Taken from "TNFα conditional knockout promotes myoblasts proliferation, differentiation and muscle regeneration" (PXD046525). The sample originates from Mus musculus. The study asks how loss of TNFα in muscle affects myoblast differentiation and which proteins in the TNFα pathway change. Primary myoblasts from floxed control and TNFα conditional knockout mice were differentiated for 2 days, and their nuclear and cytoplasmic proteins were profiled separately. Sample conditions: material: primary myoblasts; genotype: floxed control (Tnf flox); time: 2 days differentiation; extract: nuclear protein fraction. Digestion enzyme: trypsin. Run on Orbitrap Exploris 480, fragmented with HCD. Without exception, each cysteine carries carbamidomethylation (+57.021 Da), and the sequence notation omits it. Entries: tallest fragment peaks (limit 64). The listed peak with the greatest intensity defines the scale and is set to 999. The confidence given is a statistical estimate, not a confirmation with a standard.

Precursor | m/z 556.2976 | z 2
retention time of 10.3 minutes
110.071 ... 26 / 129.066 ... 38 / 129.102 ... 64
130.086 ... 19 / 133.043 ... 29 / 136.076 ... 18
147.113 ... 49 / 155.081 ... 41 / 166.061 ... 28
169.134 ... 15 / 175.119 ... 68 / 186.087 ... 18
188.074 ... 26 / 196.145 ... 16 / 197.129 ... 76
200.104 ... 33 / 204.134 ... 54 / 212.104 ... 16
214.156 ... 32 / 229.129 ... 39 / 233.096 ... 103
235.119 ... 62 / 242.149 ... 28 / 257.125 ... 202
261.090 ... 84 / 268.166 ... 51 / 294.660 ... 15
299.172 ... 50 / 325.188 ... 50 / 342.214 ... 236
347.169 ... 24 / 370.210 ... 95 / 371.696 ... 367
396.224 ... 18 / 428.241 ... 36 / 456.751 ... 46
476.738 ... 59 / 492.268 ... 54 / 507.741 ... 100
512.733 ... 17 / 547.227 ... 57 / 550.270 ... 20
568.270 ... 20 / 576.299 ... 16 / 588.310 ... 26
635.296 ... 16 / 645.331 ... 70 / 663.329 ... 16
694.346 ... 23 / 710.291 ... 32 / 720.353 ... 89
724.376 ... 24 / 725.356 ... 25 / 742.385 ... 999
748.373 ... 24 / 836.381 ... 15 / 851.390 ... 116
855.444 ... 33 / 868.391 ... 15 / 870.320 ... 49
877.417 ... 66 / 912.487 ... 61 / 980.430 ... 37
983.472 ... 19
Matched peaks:
175.119: y1
347.169: y3
588.310: y5
645.331: y6
742.385: y7
371.696: y7^2
428.241: y8^2
912.487: y9
456.751: y9^2
492.268: y10^2
129.066: b2
200.104: b3
257.125: b4
370.210: b5
724.376: y7-H2O
725.356: y7-NH3
229.129: a4
342.214: a5
155.081: int(PG)
214.156: int(P[+15.9949]K-CO)
242.149: int(P[+15.9949]K)
268.166: int(GLP)
299.172: int(GP[+15.9949]K)
325.188: int(GLPG)
396.224: int(PGP[+15.9949]K)
568.270: int(PGP[+15.9949]KGD)
Potential peptides:
#1 GAAGLPGP[+15.9949]KGDR | 75%
Precursor neutral mass: 1110.581 Da